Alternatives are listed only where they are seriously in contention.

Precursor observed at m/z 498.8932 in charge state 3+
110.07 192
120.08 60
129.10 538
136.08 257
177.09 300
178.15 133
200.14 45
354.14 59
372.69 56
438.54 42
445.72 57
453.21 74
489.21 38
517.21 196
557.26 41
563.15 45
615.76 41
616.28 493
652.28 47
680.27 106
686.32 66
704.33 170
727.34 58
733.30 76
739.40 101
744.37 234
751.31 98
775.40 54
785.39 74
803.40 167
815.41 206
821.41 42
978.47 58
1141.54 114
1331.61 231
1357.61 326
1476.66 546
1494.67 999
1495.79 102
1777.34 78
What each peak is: y3 at 453.21; y4 at 616.28; y5 at 744.37; y5++ at 372.69; y6 at 815.41; y7 at 978.47; y8 at 1141.54; y10 at 1357.61; b3 at 354.14; b4 at 517.21; b5 at 680.27; b6 at 751.31; y5-NH3 at 727.34; b6-H2O at 733.30; a4 at 489.21; a5 at 652.28; parent at 1494.67; imm. H at 110.07; imm. Y at 136.08
Candidate: HTDYYAKYDRY
Confidence: near certain, 99%
Mods: none
Theoretical neutral mass: 1493.6575 Da
Error: +0.2 ppm
Intensity explained: 56%
Backbone bonds with an ion: 7 of 10
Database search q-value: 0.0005
Species: Homo sapiens
Observed mass: 1493.658 Da

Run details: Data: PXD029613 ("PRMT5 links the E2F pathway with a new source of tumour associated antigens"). The sample originates from Homo sapiens. Experimental condition: strain: HCT116; material: colon cancer cells. A protease was not used on the sample before the peptides were measured. Spectra were acquired on Orbitrap Fusion Lumos.